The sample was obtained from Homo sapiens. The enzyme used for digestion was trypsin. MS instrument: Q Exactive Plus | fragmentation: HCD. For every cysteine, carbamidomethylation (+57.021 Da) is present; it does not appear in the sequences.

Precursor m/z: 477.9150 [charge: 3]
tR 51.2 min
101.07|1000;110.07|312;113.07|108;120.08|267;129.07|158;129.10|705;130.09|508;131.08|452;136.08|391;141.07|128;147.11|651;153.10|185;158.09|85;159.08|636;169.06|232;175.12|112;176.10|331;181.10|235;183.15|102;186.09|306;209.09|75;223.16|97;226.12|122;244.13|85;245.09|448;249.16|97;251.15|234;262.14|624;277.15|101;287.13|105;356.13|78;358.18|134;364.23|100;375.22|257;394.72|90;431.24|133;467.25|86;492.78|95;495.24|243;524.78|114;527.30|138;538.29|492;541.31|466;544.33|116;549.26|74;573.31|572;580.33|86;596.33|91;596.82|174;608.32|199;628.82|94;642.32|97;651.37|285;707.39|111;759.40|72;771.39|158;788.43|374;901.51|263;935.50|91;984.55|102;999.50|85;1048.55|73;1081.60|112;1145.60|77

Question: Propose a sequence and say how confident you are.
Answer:
#1 TGQPM[Oxidation]IHIYLDK	0.99

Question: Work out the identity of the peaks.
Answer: 101.07 (imm(Q)), 129.10 (y1-H2O), 147.11 (y1), 159.08 (b2), 262.14 (y2), 573.31 (y9^2+), 130.09 (y1-NH3), 538.29 (y4), 541.31 (y9-CH4SO^2+), 131.08 (a2), 245.09 (int PM[Oxidation]), 136.08 (imm(Y)), 788.43 (y6), 110.07 (imm(H)), 186.09 (int GQ), 651.37 (y5), 901.51 (y7), 375.22 (y3), 495.24 (int PM[Oxidation]IH), 251.15 (int IH), 608.32 (int PM[Oxidation]IHI), 771.39 (int PM[Oxidation]IHIY), 527.30 (int IHIY), 358.18 (int PM[Oxidation]I), 141.07 (b2-H2O), 226.12 (int QP), 524.78 (y8^2+), 1081.60 (y9-CH4SO), 287.13 (b3), 984.55 (y8-CH4SO), 277.15 (int IY), 364.23 (int IHI), 249.16 (int IY-CO), 223.16 (int IH-CO), 492.78 (y8-CH4SO^2+), 628.82 (y10-NH3^2+), 394.72 (y6^2+), 244.13 (y2-H2O), 158.09 (int GQ-CO), 1145.60 (y9), 1048.55 (y8)

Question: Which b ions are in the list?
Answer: b2 and b3.

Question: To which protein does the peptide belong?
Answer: RNA-binding protein EWS (EWSR1, Q01844), residues 393 to 404.

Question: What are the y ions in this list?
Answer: y1, y2, y3, y4, y5, y6, y7, y8 and y9.